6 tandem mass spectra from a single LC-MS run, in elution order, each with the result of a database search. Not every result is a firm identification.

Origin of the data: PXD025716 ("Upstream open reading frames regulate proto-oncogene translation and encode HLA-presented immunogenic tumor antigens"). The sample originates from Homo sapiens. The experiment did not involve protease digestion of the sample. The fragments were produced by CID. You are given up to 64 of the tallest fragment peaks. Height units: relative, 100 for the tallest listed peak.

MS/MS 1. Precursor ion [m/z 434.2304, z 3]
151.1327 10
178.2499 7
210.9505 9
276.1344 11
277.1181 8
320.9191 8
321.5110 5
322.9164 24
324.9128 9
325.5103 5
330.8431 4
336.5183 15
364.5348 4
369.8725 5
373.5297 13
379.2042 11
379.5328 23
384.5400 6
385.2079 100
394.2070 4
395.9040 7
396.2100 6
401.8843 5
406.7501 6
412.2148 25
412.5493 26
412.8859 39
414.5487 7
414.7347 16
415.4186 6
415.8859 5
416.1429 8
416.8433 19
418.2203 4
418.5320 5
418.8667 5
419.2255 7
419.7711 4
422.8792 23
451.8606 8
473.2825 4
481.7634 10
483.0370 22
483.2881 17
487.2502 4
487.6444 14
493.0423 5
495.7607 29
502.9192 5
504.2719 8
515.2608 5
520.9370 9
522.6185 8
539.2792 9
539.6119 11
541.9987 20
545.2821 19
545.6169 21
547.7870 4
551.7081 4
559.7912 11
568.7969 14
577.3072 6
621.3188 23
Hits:
1) RRWQSRHQF, toss-up
Peaks accounted for:
151.1327 10 unassigned
178.2499 7 unassigned
210.9505 9 unassigned
276.1344 11 y2-H2O
277.1181 8 y2-NH3
320.9191 8 unassigned
321.5110 5 unassigned
322.9164 24 unassigned
324.9128 9 unassigned
325.5103 5 unassigned
330.8431 4 unassigned
336.5183 15 unassigned
364.5348 4 unassigned
369.8725 5 unassigned
373.5297 13 unassigned
379.2042 11 unassigned
379.5328 23 unassigned
384.5400 6 unassigned
385.2079 100 unassigned
394.2070 4 unassigned
395.9040 7 unassigned
396.2100 6 unassigned
401.8843 5 unassigned
406.7501 6 unassigned
412.2148 25 unassigned
412.5493 26 unassigned
412.8859 39 unassigned
414.5487 7 unassigned
414.7347 16 unassigned
415.4186 6 unassigned
415.8859 5 unassigned
416.1429 8 unassigned
416.8433 19 unassigned
418.2203 4 unassigned
418.5320 5 unassigned
418.8667 5 unassigned
419.2255 7 unassigned
419.7711 4 unassigned
422.8792 23 unassigned
451.8606 8 unassigned
473.2825 4 unassigned
481.7634 10 unassigned
483.0370 22 unassigned
483.2881 17 unassigned
487.2502 4 unassigned
487.6444 14 unassigned
493.0423 5 unassigned
495.7607 29 b7-NH3(2+)
502.9192 5 unassigned
504.2719 8 b7(2+)
515.2608 5 unassigned
520.9370 9 unassigned
522.6185 8 unassigned
539.2792 9 unassigned
539.6119 11 unassigned
541.9987 20 unassigned
545.2821 19 unassigned
545.6169 21 unassigned
547.7870 4 unassigned
551.7081 4 unassigned
559.7912 11 b8-NH3(2+)
568.7969 14 unassigned
577.3072 6 unassigned
621.3188 23 unassigned

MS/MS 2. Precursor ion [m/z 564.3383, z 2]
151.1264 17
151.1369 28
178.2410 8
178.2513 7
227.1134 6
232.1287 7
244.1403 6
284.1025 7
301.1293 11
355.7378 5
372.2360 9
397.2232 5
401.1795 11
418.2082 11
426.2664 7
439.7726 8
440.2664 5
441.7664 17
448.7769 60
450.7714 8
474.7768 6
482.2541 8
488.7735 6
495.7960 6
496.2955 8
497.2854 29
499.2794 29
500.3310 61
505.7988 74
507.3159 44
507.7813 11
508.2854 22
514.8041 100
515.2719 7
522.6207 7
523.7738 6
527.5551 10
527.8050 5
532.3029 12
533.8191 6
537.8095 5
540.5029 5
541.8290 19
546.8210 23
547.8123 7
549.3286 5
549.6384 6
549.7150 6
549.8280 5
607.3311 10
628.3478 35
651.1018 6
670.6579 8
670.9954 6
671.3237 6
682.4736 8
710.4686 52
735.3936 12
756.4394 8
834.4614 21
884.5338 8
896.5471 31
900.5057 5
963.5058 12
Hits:
1) SRKKPIWNV, near certain
Chemical formula: C52H86N16O12
Mass error: +0.8 ppm
Peaks accounted for:
151.1264 17 unassigned
151.1369 28 unassigned
178.2410 8 unassigned
178.2513 7 unassigned
227.1134 6 b2-NH3
232.1287 7 y2
244.1403 6 b2
284.1025 7 unassigned
301.1293 11 internal WN
355.7378 5 b6(2+)
372.2360 9 b3
397.2232 5 internal PIW
401.1795 11 y3-NH3
418.2082 11 y3
426.2664 7 unassigned
439.7726 8 b7-H2O(2+)
440.2664 5 b7-NH3(2+)
441.7664 17 unassigned
448.7769 60 b7(2+)
450.7714 8 unassigned
474.7768 6 unassigned
482.2541 8 unassigned
488.7735 6 unassigned
495.7960 6 unassigned
496.2955 8 unassigned
497.2854 29 b8-NH3(2+)
499.2794 29 unassigned
500.3310 61 b4
505.7988 74 b8(2+)
507.3159 44 unassigned
507.7813 11 unassigned
508.2854 22 unassigned
514.8041 100 unassigned
515.2719 7 unassigned
522.6207 7 unassigned
523.7738 6 unassigned
527.5551 10 unassigned
527.8050 5 unassigned
532.3029 12 unassigned
533.8191 6 unassigned
537.8095 5 unassigned
540.5029 5 unassigned
541.8290 19 unassigned
546.8210 23 unassigned
547.8123 7 unassigned
549.3286 5 unassigned
549.6384 6 unassigned
549.7150 6 unassigned
549.8280 5 unassigned
607.3311 10 unassigned
628.3478 35 y5
651.1018 6 unassigned
670.6579 8 unassigned
670.9954 6 unassigned
671.3237 6 unassigned
682.4736 8 a6
710.4686 52 b6
735.3936 12 unassigned
756.4394 8 y6
834.4614 21 unassigned
884.5338 8 y7
896.5471 31 b7
900.5057 5 unassigned
963.5058 12 unassigned

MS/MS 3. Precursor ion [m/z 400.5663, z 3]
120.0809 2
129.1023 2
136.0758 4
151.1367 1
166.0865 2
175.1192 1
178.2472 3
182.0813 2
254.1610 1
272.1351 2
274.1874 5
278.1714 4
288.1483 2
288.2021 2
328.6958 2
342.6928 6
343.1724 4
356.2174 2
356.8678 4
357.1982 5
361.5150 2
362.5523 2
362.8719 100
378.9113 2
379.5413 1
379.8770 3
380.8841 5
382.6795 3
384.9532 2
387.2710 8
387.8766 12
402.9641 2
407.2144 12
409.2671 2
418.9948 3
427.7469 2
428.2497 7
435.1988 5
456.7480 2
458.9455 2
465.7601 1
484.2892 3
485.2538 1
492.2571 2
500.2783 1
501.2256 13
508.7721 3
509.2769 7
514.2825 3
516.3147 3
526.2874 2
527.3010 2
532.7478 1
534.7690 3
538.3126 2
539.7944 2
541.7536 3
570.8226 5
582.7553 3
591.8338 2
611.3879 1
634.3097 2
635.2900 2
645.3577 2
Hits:
1) RRLEEEVRL, very likely
Chemical formula: C50H90N18O16
Mass error: -1.0 ppm
Peaks accounted for:
120.0809 2 unassigned
129.1023 2 unassigned
136.0758 4 unassigned
151.1367 1 unassigned
166.0865 2 unassigned
175.1192 1 unassigned
178.2472 3 unassigned
182.0813 2 unassigned
254.1610 1 unassigned
272.1351 2 unassigned
274.1874 5 unassigned
278.1714 4 b4(2+)
288.1483 2 unassigned
288.2021 2 y2
328.6958 2 unassigned
342.6928 6 b5(2+)
343.1724 4 unassigned
356.2174 2 unassigned
356.8678 4 unassigned
357.1982 5 unassigned
361.5150 2 unassigned
362.5523 2 unassigned
362.8719 100 unassigned
378.9113 2 unassigned
379.5413 1 unassigned
379.8770 3 unassigned
380.8841 5 unassigned
382.6795 3 unassigned
384.9532 2 unassigned
387.2710 8 y3
387.8766 12 unassigned
402.9641 2 unassigned
407.2144 12 b6(2+)
409.2671 2 b3-NH3
418.9948 3 unassigned
427.7469 2 unassigned
428.2497 7 unassigned
435.1988 5 unassigned
456.7480 2 b7(2+)
458.9455 2 unassigned
465.7601 1 unassigned
484.2892 3 unassigned
485.2538 1 unassigned
492.2571 2 unassigned
500.2783 1 unassigned
501.2256 13 unassigned
508.7721 3 unassigned
509.2769 7 unassigned
514.2825 3 unassigned
516.3147 3 y4
526.2874 2 b8-NH3(2+)
527.3010 2 unassigned
532.7478 1 unassigned
534.7690 3 unassigned
538.3126 2 b4-NH3
539.7944 2 unassigned
541.7536 3 unassigned
570.8226 5 unassigned
582.7553 3 unassigned
591.8338 2 unassigned
611.3879 1 unassigned
634.3097 2 unassigned
635.2900 2 unassigned
645.3577 2 y5

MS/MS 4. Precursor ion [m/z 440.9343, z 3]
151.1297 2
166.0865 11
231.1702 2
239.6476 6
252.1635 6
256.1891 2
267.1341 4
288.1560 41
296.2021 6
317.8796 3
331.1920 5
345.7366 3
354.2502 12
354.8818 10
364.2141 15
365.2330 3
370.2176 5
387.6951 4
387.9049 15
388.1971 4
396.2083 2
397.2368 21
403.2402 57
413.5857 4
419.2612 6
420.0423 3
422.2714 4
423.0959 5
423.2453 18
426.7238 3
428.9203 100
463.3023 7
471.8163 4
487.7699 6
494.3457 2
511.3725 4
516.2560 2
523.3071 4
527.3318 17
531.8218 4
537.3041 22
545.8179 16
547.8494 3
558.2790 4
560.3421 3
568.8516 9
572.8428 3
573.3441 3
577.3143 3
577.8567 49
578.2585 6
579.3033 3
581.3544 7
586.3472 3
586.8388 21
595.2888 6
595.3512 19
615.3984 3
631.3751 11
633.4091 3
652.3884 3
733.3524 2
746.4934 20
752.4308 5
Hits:
1) RRFDLRFVVI, very likely
Chemical formula: C62H101N19O13
Mass error: -1.2 ppm
Peaks accounted for:
151.1297 2 unassigned
166.0865 11 unassigned
231.1702 2 y2
239.6476 6 unassigned
252.1635 6 unassigned
256.1891 2 unassigned
267.1341 4 unassigned
288.1560 41 b4(2+)
296.2021 6 unassigned
317.8796 3 unassigned
331.1920 5 unassigned
345.7366 3 unassigned
354.2502 12 unassigned
354.8818 10 unassigned
364.2141 15 unassigned
365.2330 3 y6-NH3(2+)
370.2176 5 unassigned
387.6951 4 unassigned
387.9049 15 unassigned
388.1971 4 unassigned
396.2083 2 unassigned
397.2368 21 unassigned
403.2402 57 unassigned
413.5857 4 unassigned
419.2612 6 unassigned
420.0423 3 unassigned
422.2714 4 unassigned
423.0959 5 unassigned
423.2453 18 unassigned
426.7238 3 unassigned
428.9203 100 unassigned
463.3023 7 unassigned
471.8163 4 unassigned
487.7699 6 b7-NH3(2+)
494.3457 2 unassigned
511.3725 4 unassigned
516.2560 2 unassigned
523.3071 4 unassigned
527.3318 17 unassigned
531.8218 4 unassigned
537.3041 22 b8-NH3(2+)
545.8179 16 b8(2+)
547.8494 3 unassigned
558.2790 4 b4-NH3
560.3421 3 unassigned
568.8516 9 unassigned
572.8428 3 unassigned
573.3441 3 unassigned
577.3143 3 unassigned
577.8567 49 unassigned
578.2585 6 unassigned
579.3033 3 unassigned
581.3544 7 unassigned
586.3472 3 b9-H2O(2+)
586.8388 21 b9-NH3(2+)
595.2888 6 unassigned
595.3512 19 b9(2+)
615.3984 3 unassigned
631.3751 11 unassigned
633.4091 3 y5
652.3884 3 unassigned
733.3524 2 unassigned
746.4934 20 y6
752.4308 5 unassigned

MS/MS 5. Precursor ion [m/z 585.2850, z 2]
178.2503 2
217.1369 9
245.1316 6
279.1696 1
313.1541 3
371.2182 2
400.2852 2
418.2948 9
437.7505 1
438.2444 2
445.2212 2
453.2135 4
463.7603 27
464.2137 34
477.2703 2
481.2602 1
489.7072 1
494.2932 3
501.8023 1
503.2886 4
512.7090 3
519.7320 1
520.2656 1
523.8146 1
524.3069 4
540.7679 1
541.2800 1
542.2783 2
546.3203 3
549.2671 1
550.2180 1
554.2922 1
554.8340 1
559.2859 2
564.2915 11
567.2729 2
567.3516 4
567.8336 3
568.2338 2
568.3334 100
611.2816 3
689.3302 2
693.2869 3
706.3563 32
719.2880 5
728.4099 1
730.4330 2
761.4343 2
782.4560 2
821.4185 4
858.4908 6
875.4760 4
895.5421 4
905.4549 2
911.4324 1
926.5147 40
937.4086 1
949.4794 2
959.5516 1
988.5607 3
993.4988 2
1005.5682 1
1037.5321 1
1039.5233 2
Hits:
1) NFSPLFPSNF, very likely
Chemical formula: C57H76N12O15
Mass error: +0.1 ppm
Peaks accounted for:
178.2503 2 unassigned
217.1369 9 unassigned
245.1316 6 unassigned
279.1696 1 unassigned
313.1541 3 unassigned
371.2182 2 unassigned
400.2852 2 unassigned
418.2948 9 unassigned
437.7505 1 unassigned
438.2444 2 unassigned
445.2212 2 unassigned
453.2135 4 unassigned
463.7603 27 unassigned
464.2137 34 y4
477.2703 2 unassigned
481.2602 1 unassigned
489.7072 1 unassigned
494.2932 3 unassigned
501.8023 1 unassigned
503.2886 4 unassigned
512.7090 3 unassigned
519.7320 1 unassigned
520.2656 1 unassigned
523.8146 1 unassigned
524.3069 4 unassigned
540.7679 1 unassigned
541.2800 1 b5-H2O
542.2783 2 unassigned
546.3203 3 unassigned
549.2671 1 unassigned
550.2180 1 unassigned
554.2922 1 unassigned
554.8340 1 unassigned
559.2859 2 b5
564.2915 11 unassigned
567.2729 2 unassigned
567.3516 4 unassigned
567.8336 3 unassigned
568.2338 2 unassigned
568.3334 100 unassigned
611.2816 3 y5
689.3302 2 b6-NH3
693.2869 3 unassigned
706.3563 32 b6
719.2880 5 unassigned
728.4099 1 unassigned
730.4330 2 unassigned
761.4343 2 unassigned
782.4560 2 unassigned
821.4185 4 y7
858.4908 6 unassigned
875.4760 4 unassigned
895.5421 4 unassigned
905.4549 2 unassigned
911.4324 1 unassigned
926.5147 40 unassigned
937.4086 1 unassigned
949.4794 2 unassigned
959.5516 1 unassigned
988.5607 3 unassigned
993.4988 2 unassigned
1005.5682 1 unassigned
1037.5321 1 unassigned
1039.5233 2 unassigned

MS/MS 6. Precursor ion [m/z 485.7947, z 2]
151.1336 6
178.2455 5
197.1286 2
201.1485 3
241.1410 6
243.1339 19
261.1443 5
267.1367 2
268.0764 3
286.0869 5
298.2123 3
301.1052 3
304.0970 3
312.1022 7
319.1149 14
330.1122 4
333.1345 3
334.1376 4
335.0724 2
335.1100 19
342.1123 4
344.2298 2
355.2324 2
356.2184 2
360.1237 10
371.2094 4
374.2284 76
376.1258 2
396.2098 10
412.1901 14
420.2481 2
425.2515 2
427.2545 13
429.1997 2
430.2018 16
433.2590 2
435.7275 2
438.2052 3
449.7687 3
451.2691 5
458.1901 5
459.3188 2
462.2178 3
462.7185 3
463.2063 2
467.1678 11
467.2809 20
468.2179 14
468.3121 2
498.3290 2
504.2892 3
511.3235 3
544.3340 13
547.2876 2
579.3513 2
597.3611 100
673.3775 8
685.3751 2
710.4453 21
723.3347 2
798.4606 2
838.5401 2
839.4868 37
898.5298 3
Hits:
1) ALLEGLLEL, near certain
Chemical formula: C45H79N9O14
Mass error: +0.2 ppm
Peaks accounted for:
151.1336 6 unassigned
178.2455 5 unassigned
197.1286 2 unassigned
201.1485 3 unassigned
241.1410 6 unassigned
243.1339 19 y2-H2O
261.1443 5 y2
267.1367 2 unassigned
268.0764 3 unassigned
286.0869 5 unassigned
298.2123 3 b3
301.1052 3 unassigned
304.0970 3 unassigned
312.1022 7 unassigned
319.1149 14 unassigned
330.1122 4 unassigned
333.1345 3 unassigned
334.1376 4 unassigned
335.0724 2 unassigned
335.1100 19 unassigned
342.1123 4 unassigned
344.2298 2 unassigned
355.2324 2 unassigned
356.2184 2 y3-H2O
360.1237 10 unassigned
371.2094 4 unassigned
374.2284 76 y3
376.1258 2 unassigned
396.2098 10 unassigned
412.1901 14 unassigned
420.2481 2 unassigned
425.2515 2 unassigned
427.2545 13 b4
429.1997 2 unassigned
430.2018 16 unassigned
433.2590 2 unassigned
435.7275 2 unassigned
438.2052 3 unassigned
449.7687 3 unassigned
451.2691 5 unassigned
458.1901 5 unassigned
459.3188 2 unassigned
462.2178 3 unassigned
462.7185 3 unassigned
463.2063 2 unassigned
467.1678 11 unassigned
467.2809 20 unassigned
468.2179 14 unassigned
468.3121 2 unassigned
498.3290 2 unassigned
504.2892 3 unassigned
511.3235 3 unassigned
544.3340 13 y5
547.2876 2 unassigned
579.3513 2 b6-H2O
597.3611 100 b6
673.3775 8 y6
685.3751 2 unassigned
710.4453 21 b7
723.3347 2 unassigned
798.4606 2 unassigned
838.5401 2 unassigned
839.4868 37 b8
898.5298 3 unassigned